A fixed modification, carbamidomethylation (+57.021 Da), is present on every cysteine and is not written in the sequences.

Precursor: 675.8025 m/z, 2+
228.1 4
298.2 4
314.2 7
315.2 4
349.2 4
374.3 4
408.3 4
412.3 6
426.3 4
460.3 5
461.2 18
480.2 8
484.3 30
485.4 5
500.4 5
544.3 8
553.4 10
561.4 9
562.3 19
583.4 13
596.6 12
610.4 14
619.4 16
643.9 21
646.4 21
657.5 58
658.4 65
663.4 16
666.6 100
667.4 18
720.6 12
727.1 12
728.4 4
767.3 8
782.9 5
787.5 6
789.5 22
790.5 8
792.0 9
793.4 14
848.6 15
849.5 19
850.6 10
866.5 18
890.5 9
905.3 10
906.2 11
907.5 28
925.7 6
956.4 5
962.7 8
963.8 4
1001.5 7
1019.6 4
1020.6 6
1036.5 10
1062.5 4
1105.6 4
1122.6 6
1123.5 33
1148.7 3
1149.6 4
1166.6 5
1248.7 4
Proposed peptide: INSENM[+15.9949]GQFER[+10.0083] 99%
Modified residues: oxidation on M6 and a heavy SILAC label on R11
Elemental formula: C48[13C]6H85N13[15N]4O21S
Explained intensity: 39%
Backbone bonds with an ion: 9 of 10
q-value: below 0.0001
Protein: Iron-sulfur cluster assembly SufBD family protein SAV0846 (SAV0846, Q99VF9)
Measured neutral mass: 1349.590 Da
Stretches of unproven order: G7-Q8
What each peak is: b2+ 228.1 | b3-NH3+ 298.2 | y2+ 314.2 | b4-H2O+ 426.3 | y3+ 461.2 | y9-H2O++ 553.4 | y9++ 562.3 | y10-H2O++ 610.4 | y10++ 619.4 | y5+ 646.4 | prec-H2O++ 666.6 | y6+ 793.4 | b8+ 890.5 | y7+ 907.5 | b9-NH3+ 1020.6 | y8+ 1036.5 | y9-H2O+ 1105.6 | y9+ 1123.5 | b10-H2O+ 1148.7 | b10-NH3+ 1149.6 | b10+ 1166.6

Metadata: This sample is of Staphylococcus aureus subsp. aureus str. Newman origin. Experimental condition: strain: Newman; material: cells; medium: chemically defined medium without methionine; treatment: methionine addition after methionine deprivation; dose: 10 mM methionine. Digestion: trypsin. Fragment tolerance: 0.5 m/z.